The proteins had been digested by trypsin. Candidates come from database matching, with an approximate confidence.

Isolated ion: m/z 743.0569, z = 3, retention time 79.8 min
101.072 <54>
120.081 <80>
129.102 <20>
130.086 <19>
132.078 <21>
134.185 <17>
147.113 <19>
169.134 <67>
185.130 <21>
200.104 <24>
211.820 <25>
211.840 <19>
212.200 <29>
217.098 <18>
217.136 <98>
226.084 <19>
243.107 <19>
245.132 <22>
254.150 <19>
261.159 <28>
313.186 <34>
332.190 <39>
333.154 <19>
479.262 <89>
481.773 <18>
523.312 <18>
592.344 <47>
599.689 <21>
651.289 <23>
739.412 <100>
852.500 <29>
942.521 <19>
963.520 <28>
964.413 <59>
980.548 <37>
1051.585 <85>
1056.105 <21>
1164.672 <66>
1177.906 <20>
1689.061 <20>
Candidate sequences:
  IMDGSFANQVLAQIFLFGQK [99%]
Modifications: none
Formula: C103H159N25O28S
Matched intensity: 74%
Stretches of unproven order: I1-M2, D3-F6, A7-Q9, G18-Q19
Fragment ions:
101.07,Q immonium
120.08,F immonium
129.10,y1-H2O
130.09,y1-NH3
147.11,y1
185.13,LA internal
200.10,AQ internal
217.14,a2
243.11,NQ internal
245.13,b2
261.16,IF internal
313.19,LAQ internal
332.19,y3
333.15,FAN internal
479.26,y4
592.34,y5
651.29,b6
739.41,y6
852.50,y7
963.52,y8-NH3
964.41,b9
980.55,y8
1051.59,y9
1164.67,y10